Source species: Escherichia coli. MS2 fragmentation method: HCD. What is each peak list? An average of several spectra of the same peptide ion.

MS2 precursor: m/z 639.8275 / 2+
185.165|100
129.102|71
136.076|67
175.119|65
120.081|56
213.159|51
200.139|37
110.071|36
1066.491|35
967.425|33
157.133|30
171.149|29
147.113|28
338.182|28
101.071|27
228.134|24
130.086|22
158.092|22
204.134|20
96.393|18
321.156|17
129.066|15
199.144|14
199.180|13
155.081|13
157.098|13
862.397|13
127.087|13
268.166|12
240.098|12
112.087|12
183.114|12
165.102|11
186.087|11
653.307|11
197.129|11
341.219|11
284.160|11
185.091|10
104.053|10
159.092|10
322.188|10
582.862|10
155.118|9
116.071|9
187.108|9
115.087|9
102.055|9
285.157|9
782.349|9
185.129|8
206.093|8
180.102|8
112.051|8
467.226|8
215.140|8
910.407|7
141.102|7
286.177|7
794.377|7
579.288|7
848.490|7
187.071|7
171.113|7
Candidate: IVVGQEWEYR [almost certain]
Formula: C59H87N15O17 | Monoisotopic mass: 1277.6404 Da | Bonds covered: 8 of 9 | From protein: Sensor protein QseC (qseC, P40719) | Position in protein: 143-152 | Organism: Escherichia coli | Order not fixed by the main ion series: I1-V2
Fragment assignments: 101.071 imm Q | 102.055 imm E | 112.087 imm R-NH3 | 136.076 imm Y | 158.092 y(1)-NH3 | 159.092 imm W | 175.119 y(1) | 185.165 a(2) | 213.159 b(2) | 285.157 internal VGQ | 321.156 y(2)-NH3 | 338.182 y(2) | 467.226 y(3) | 653.307 y(4) | 782.349 y(5) | 910.407 y(6) | 967.425 y(7) | 1066.491 y(8)